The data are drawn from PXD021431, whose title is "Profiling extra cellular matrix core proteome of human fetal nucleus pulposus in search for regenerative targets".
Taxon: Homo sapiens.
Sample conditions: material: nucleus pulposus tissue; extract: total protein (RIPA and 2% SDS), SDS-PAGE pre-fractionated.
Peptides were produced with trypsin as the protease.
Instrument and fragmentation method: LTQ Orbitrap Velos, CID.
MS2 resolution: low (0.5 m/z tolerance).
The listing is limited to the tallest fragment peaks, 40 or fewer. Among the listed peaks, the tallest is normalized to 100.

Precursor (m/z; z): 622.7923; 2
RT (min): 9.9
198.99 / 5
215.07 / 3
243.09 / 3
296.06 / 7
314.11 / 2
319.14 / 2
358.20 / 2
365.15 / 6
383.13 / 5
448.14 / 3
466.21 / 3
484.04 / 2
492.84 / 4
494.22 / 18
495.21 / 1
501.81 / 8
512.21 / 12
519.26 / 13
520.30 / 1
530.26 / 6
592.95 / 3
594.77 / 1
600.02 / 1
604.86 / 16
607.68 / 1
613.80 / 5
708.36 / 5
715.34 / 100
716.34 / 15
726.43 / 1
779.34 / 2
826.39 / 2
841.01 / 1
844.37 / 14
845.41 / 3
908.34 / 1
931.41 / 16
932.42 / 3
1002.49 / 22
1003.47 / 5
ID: EIASEPVAEHY
Chance of being right: 99%
Chemical formula: C55H81N13O20
Precursor mass error: -1.6 ppm
Intensity explained: 82%
Cleavages seen: 7 of 10
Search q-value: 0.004
Protein: Matrilin-1 (MATN1, P21941)
Protein positions: 421-431
Measured neutral mass: 1243.570 Da
Termini: one end was not made by the enzyme
Order not fixed by the main ion series: E1-I2, P6-V7, H10-Y11
Assigned peaks:
715.34: y6+
1002.49: y9+
931.41: y8+
716.34: y6+ isotope
844.37: y7+
519.26: y4+
512.21: b5-H2O+
501.81: y9++
296.06: b3-H2O+
530.26: b5+
613.80: p-H2O++
383.13: b4-H2O+
708.36: b7-H2O+
1003.47: y9+ isotope
492.84: y9-H2O++
932.42: y8+ isotope
448.14: y3+
215.07: a2+
466.21: y8++
845.41: y7+ isotope
243.09: b2+
358.20: y6++
779.34: b8-H2O+
826.39: y7-H2O+
319.14: y2+
726.43: b7+
520.30: y4+ isotope